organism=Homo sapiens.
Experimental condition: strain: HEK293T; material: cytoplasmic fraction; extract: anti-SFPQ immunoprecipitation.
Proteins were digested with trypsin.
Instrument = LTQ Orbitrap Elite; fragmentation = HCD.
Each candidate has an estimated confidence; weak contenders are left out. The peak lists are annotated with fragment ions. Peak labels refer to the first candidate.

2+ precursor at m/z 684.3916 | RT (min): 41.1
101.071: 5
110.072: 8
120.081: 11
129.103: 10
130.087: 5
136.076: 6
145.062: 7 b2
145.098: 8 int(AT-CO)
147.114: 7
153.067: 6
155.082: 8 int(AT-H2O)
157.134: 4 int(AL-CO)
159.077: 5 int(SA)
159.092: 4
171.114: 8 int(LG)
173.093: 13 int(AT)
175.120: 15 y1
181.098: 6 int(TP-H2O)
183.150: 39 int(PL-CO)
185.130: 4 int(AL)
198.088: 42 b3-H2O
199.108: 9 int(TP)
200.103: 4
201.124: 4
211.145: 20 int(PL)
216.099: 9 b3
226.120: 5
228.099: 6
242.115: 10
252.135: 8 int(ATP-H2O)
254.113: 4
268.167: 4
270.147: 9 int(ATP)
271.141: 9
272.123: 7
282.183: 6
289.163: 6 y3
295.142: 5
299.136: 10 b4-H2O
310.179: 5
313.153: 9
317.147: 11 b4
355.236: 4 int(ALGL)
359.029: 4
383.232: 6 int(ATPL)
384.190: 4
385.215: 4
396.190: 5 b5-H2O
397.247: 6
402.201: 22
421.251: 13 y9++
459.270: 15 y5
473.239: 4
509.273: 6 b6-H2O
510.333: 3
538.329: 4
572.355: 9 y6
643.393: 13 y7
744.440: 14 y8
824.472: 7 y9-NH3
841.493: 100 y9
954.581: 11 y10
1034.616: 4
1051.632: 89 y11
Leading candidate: GSATPLPTALGLGGR [0.99]
Modified residues: none | Elemental formula: C59H102N18O19 | Theoretical neutral mass: 1366.7569 Da | Precursor error: +8.6 ppm | Intensity explained: 73% | Backbone bonds with an ion: 11 of 14 | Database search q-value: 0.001 | Species: Homo sapiens | Cleavage: one end was not made by the enzyme | Order taken from the database: G1-S2, G11-L12